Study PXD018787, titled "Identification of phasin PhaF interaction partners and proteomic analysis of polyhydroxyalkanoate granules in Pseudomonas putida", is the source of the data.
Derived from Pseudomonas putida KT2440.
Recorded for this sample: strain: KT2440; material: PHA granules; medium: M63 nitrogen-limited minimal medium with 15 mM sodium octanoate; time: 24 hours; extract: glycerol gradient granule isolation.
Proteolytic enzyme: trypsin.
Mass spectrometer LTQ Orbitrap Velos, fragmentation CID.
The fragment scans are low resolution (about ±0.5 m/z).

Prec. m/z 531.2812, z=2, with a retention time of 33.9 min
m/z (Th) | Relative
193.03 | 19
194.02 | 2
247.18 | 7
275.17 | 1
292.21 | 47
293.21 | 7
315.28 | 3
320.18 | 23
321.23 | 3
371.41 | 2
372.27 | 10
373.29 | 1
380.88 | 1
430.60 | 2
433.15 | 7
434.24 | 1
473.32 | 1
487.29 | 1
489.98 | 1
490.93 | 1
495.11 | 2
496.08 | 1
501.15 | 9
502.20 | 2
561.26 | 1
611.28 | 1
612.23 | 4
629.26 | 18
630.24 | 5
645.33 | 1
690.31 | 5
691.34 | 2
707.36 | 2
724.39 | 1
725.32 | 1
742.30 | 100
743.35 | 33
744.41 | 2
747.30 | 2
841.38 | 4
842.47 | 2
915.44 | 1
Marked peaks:
193.03 a1+
292.21 a2+
320.18 b2+
372.27 y4+
373.29 y4+ 13C
433.15 b3+
434.24 b3+ 13C
501.15 y5+
502.20 y5+ 13C
561.26 b4+
612.23 y6-NH3+
629.26 y6+
630.24 y6+ 13C
690.31 b5+
691.34 b5+ 13C
742.30 y7+
743.35 y7+ 13C
747.30 b6+
841.38 y8+
842.47 y8+ 13C
915.44 b8+
Ranked matches:
#1 [Carbamidomethyl]-YVLQEGPAK | 80%
#2 something else | 20%